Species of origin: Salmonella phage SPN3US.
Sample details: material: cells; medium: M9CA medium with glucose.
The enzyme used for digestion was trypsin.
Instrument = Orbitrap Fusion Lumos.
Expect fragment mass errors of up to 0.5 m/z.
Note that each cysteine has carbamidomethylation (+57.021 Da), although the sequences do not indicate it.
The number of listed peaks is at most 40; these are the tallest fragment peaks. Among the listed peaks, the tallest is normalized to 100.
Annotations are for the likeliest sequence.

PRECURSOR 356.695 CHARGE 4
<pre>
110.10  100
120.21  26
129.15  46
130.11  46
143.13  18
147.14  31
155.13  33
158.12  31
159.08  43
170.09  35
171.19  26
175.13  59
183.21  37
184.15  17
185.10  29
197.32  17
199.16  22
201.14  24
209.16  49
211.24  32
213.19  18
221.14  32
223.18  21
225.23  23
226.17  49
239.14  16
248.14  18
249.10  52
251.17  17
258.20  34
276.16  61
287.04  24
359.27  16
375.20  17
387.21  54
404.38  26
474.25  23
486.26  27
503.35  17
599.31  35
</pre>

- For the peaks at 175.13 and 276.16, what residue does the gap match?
  The peaks are 101.03 apart, matching threonine (T) with residue mass 101.05.

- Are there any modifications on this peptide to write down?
  Negative.

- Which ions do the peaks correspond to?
  y1+ +R = 175.13; y2+ +T = 276.16; y3+ +Q = 404.38; y4+ +V = 503.35; b2+ +KP = 226.17; y4-NH3+ = 486.26; imm. H = 110.10; imm. W = 159.08

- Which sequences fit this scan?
  KPWMQHLVQTR - confident, 98%

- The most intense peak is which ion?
  m/z: 110.10 | Ion: imm. H | Description: the immonium ion of histidine

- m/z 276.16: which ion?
  Identity of m/z 276.16: y2+ - the last 2 residues (TR), charge 1+.